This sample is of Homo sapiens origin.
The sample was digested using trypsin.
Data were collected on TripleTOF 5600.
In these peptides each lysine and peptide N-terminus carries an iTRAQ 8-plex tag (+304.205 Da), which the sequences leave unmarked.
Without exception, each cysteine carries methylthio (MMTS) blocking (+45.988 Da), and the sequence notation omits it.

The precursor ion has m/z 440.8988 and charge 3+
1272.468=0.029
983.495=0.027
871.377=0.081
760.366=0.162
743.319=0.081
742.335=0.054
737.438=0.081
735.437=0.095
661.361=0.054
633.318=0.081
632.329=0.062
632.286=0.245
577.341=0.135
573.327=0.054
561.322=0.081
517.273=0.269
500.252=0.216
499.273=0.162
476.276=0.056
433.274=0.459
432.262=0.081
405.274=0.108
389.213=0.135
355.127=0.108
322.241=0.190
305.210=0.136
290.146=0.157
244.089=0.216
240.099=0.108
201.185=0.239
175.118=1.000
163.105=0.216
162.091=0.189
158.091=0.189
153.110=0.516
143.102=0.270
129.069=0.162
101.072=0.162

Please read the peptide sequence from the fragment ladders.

At charge 3+, a precursor m/z of 440.8988 gives a neutral mass of 1319.675 Da.

Reading from the C-terminal end, the y series starts at water plus a proton (19.018):
y1 175.118: +156.100 = R
y2 290.146: +115.028 = D
y3 389.213: +99.067 = V
y4 517.273: +128.060 = Q
y6 760.366: +243.093 = a gap consistent with D + Q, or E + N, or G + W
From the last y ion to the intact peptide (MH+): 560.32 = a gap consistent with Q + Q, after taking off the terminal +304.21

From the N-terminus, the b series, with one proton (1.007) as its origin:
b1 433.274: +432.267 = Q with the terminal +304.21
b2 561.322: +128.048 = Q

What the steps support is QQ<gap 243.093>QVDR; they leave the rest open.

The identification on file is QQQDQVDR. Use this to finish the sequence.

Gap 243.093 -> QD (243.086)
Whole peptide: calculated 1319.674 Da, measured 1319.675.

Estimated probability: 0.99
Interpreted peaks:
immonium Q: 101.07
y1-NH3: 158.09
y1: 175.12
y2: 290.15
y3: 389.21
a1: 405.27
b1: 433.27
y4-NH3: 500.25
y4: 517.27
b2: 561.32
y6-H2O: 742.34
y6-NH3: 743.32
y6: 760.37
y7-NH3: 871.38